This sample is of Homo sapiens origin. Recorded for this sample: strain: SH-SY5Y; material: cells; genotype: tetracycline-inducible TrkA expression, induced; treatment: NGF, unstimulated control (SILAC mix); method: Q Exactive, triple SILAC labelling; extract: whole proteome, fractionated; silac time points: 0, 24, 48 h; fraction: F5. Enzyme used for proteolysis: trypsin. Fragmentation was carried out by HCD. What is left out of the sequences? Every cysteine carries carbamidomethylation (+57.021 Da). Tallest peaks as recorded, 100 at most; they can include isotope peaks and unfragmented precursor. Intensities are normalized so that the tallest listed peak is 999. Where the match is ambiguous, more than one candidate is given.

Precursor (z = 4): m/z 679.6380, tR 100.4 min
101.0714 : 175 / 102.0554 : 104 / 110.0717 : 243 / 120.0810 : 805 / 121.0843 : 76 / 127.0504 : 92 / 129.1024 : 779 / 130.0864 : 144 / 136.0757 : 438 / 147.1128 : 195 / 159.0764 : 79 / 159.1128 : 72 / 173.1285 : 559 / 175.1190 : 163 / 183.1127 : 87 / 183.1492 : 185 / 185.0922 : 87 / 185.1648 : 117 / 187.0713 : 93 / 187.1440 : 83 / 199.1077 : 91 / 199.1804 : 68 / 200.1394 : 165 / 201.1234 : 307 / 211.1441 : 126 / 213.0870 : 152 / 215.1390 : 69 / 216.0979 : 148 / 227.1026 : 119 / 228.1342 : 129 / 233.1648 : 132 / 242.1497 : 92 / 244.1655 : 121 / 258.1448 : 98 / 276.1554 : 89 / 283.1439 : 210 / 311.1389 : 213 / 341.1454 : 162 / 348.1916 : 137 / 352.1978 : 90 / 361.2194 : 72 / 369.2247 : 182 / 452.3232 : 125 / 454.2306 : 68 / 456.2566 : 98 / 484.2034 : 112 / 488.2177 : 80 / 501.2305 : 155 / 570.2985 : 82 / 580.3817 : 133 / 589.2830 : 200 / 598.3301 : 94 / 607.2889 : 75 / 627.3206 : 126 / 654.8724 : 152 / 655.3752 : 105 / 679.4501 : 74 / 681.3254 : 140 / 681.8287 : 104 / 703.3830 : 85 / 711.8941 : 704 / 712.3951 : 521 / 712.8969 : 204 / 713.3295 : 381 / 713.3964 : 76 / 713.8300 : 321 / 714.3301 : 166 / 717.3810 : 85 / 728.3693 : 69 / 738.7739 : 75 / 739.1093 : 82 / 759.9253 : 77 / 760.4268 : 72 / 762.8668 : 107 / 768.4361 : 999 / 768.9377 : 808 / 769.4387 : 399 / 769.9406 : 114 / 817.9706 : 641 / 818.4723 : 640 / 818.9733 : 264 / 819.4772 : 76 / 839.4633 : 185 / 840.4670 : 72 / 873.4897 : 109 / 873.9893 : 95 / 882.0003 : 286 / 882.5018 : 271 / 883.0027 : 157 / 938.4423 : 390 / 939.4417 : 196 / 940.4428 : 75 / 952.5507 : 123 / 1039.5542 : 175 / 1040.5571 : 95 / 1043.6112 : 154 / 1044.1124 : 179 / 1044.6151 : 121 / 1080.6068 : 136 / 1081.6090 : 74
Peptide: GDTNIKPILQVINIRPITTGNSPPR isolated at M+1
Est. probability: 0.90
Mods: none
Elemental formula: C119H204N36O36
Theoretical neutral mass: 2713.5239 Da
Explained intensity: 51%
Precursor neutral mass: 2714.523 Da (M+1 peak)
Ion assignments:
175.1190,y1
369.2247,y3
456.2566,y4
570.2985,y5
627.3206,y6
728.3693,y7
1039.5542,y10
598.3301,y11 2+
654.8724,y12 2+
711.8941,y13 2+
768.4361,y14 2+
817.9706,y15 2+
882.0003,y16 2+
1043.6112,y19 2+
738.7739,y20 3+
501.2305,b5
839.4633,b8
952.5507,b9
1080.6068,b10
352.1978,y3-NH3
703.3830,y13-NH3 2+
759.9253,y14-NH3 2+
873.4897,y16-NH3 2+
484.2034,b5-NH3
452.3232,internal-IKPI
101.0714,Q immonium
655.3752,y12 2+ 13C
712.3951,y13 2+ 13C
712.8969,y13 2+ 13C2
713.3964,y13 2+ 13C3
739.1093,y20 3+ 13C
760.4268,y14-NH3 2+ 13C
768.9377,y14 2+ 13C
769.4387,y14 2+ 13C2
769.9406,y14 2+ 13C3
818.4723,y15 2+ 13C
818.9733,y15 2+ 13C2
819.4772,y15 2+ 13C3
840.4670,b8 13C
873.9893,y16-NH3 2+ 13C
882.5018,y16 2+ 13C
883.0027,y16 2+ 13C2
1040.5571,y10 13C
1044.1124,y19 2+ 13C
1044.6151,y19 2+ 13C2
1081.6090,b10 13C